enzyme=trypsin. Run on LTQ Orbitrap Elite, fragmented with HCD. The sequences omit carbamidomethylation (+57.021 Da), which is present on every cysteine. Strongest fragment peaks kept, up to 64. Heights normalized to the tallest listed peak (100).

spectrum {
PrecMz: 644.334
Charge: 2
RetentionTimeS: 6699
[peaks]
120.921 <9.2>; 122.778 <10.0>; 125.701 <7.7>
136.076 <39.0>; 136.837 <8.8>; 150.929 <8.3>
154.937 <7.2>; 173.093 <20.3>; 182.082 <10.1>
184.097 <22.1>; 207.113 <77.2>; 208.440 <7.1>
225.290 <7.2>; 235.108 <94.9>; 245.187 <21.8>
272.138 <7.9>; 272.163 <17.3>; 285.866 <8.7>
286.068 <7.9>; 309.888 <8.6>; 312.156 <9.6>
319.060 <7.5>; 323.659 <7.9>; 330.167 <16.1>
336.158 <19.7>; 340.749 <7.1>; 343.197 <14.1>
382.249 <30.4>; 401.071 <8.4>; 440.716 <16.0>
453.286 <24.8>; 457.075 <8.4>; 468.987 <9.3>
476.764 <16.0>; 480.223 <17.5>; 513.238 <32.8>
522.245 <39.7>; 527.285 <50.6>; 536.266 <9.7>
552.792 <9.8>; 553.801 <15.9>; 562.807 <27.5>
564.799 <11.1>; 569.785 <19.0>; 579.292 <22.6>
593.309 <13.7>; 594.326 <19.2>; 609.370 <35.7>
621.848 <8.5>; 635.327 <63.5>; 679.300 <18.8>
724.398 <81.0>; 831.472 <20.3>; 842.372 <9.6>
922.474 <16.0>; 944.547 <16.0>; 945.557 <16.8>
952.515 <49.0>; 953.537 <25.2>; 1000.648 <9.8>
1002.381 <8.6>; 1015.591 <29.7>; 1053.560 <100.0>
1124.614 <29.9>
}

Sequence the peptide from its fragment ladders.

With a charge of 2+, the precursor at m/z 644.334 amounts to 1286.653 Da as a neutral molecule.

y-ion series, C-terminus onward, starting at 19.018 (water plus a proton):
y2 245.187: +226.169 = tentatively L/I + L/I
y3 382.249: +137.062 = H
y4 453.286: +71.037 = A
y(n) 609.370: +156.084 = perhaps R, or G + V (order unknown)
y(n) 724.398: +115.028 = D
y(n) 952.515: +228.117 = perhaps D + L/I, or E + V (order unknown)
y(n) 1053.560: +101.045 = T
y(n) 1124.614: +71.054 = A
End of the y ladder to MH+: 163.05 = Y

The b ions, taken from the N-terminus, build up from a proton (1.007):
b2 235.108: +234.101 = perhaps A + Y, or F + S, or H + P (order unknown)
b3 336.158: +101.050 = T
b(n) 679.300: +343.142 = an unread stretch

Combined: YAT(228.117 Da)D(156.084 Da)AH(226.169 Da). These steps give only the mass of each gap.

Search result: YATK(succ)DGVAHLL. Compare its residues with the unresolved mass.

- K(succ): calculated 228.111, observed 228.117
- GV: calculated 156.090, observed 156.084
- LL: calculated 226.168, observed 226.169
Peptide mass: 1286.651 Da (calculated).

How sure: 90%
Annotation: Imm-Y (136.076) | internal AT (173.093) | a2+ (207.113) | b2+ (235.108) | y2+ (245.187) | internal TK(succ)-H2O (312.156) | internal TK(succ) (330.167) | b3+ (336.158) | y3+ (382.249) | y4+ (453.286) | y8++ (476.764) | b9-H2O++ (513.238) | b9++ (522.245) | y9++ (527.285) | y10-H2O++ (553.801) | y10++ (562.807) | b10-H2O++ (569.785) | y6+ (609.370) | precursor-H2O++ (635.327) | b5+ (679.300) | y7+ (724.398) | y8+ (952.515) | y9+ (1053.560) | y10+ (1124.614)